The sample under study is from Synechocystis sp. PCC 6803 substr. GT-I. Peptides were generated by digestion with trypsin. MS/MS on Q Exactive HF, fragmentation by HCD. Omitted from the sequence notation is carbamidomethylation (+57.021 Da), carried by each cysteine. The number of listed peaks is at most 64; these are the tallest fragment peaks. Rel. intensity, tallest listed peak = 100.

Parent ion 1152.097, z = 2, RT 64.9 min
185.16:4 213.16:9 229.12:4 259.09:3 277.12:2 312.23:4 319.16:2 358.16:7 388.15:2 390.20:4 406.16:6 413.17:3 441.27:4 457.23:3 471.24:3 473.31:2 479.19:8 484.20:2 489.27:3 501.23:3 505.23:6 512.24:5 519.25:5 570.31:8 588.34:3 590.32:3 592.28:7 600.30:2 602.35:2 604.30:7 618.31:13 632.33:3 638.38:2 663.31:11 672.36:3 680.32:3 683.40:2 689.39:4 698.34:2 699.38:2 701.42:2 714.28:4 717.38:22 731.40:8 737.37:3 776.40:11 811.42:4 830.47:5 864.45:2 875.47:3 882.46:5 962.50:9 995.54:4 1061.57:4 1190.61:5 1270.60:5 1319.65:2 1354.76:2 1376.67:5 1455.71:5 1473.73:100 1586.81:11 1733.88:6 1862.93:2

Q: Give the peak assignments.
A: y3 +DGK 319.16, y4 +C 479.19, y5 +L 592.28, y6 +A 663.31, y7 +L 776.40, y8 +V 875.47, y9 +S 962.50, y10 +V 1061.57, y11 +E 1190.61, y12 +E 1319.65, y13 +G 1376.67, y14 +P 1473.73, y14^2 737.37, y15 +L 1586.81, y16 +F 1733.88, y17 +E 1862.93, b2 +IV 213.16, b3 +V 312.23, b4 +E 441.27, b5 +E 570.31, b6 +F 717.38, b7 +L 830.47, y13-NH3^2 680.32, y14-H2O 1455.71, b6-H2O 699.38, a2 185.16, a6 689.39, int VE 229.12, int EE 259.09, int EF 277.12, int VEE 358.16, int EEF-H2O 388.15, int EFL 390.20, int EEF 406.16, int PGEE 413.17, int VVEE 457.23, int VEEF 505.23, int PGEEV 512.24, int EEFL 519.25

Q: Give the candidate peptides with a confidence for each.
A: IVVEEFLPGEEVSVLALCDGK (prob. 99%)

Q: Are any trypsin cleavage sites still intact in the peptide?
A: No, none.

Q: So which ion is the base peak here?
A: What appears at m/z 1473.73 is y14, namely the last 14 residues (PGEEVSVLALCDGK), charge 1+.

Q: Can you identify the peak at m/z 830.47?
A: m/z 830.47 represents b7, namely the first 7 residues (IVVEEFL), charge 1+.